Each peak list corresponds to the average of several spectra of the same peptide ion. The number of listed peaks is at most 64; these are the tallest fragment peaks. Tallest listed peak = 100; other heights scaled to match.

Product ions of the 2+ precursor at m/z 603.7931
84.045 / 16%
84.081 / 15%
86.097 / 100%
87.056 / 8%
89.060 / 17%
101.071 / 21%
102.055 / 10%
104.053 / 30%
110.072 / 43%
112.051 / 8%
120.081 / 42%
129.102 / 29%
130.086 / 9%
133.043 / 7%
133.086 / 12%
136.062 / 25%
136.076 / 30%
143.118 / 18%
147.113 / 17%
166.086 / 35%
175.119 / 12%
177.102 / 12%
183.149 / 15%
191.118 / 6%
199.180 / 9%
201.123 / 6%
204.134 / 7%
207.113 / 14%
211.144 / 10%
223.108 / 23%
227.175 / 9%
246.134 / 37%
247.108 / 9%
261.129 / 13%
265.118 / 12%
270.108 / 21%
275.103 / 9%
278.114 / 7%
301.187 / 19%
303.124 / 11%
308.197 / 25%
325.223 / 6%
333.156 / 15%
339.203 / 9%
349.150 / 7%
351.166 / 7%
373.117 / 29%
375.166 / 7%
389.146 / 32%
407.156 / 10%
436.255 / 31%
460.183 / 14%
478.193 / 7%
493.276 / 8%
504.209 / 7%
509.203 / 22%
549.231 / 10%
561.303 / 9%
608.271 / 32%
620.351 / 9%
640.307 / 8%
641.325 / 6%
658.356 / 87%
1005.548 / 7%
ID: EYNAAPPLQGF - 0.99
Modifications: none
Chemical formula: C56H79N13O17
Theoretical neutral mass: 1205.5717 Da
From protein: Tryptophan synthase alpha chain (trpA, P0A877)
Protein positions: 202-212
Residues the ladder does not order: E1-N3, P7-L8
Marked peaks: 84.045 (immonium E-H2O), 86.097 (immonium L/I), 87.056 (immonium N), 101.071 (immonium Q), 102.055 (a1), 120.081 (immonium F), 136.076 (immonium Y), 166.086 (y1), 223.108 (y2), 265.118 (a2), 275.103 (b2-H2O), 308.197 (internal PPL), 333.156 (y3-H2O), 339.203 (internal PLQ), 349.150 (internal YNA), 351.166 (y3), 389.146 (b3-H2O), 407.156 (b3), 436.255 (internal PPLQ), 460.183 (b4-H2O), 478.193 (b4), 493.276 (internal PPLQG), 549.231 (b5), 561.303 (y5), 641.325 (y6-NH3), 658.356 (y6)

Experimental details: The sample was taken from Escherichia coli. Acquired with HCD fragmentation.